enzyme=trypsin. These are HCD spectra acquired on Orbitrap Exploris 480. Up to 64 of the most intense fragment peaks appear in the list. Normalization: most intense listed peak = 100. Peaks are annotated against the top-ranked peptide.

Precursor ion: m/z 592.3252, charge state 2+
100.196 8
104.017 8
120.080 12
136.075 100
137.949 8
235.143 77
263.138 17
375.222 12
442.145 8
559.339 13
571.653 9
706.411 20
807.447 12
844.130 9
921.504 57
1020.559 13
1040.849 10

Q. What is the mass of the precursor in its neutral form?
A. 1182.636 Da, where the mass equals 2 times (m/z − 1.00728).

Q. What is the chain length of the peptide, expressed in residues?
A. Its length is 10 residues.

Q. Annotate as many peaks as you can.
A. 120.08 is F immonium | 136.08 is Y immonium | 235.14 is a2+ | 263.14 is b2+ | 375.22 is y3+ | 559.34 is y5+ | 706.41 is y6+ | 807.45 is y7+ | 921.50 is y8+ | 1020.56 is y9+

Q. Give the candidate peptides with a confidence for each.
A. YVNTFLALDK - 90%

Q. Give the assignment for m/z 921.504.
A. The signal at m/z 921.504 corresponds to y8+, namely the last 8 residues (NTFLALDK), charge 1+.

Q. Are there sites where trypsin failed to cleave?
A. None were missed.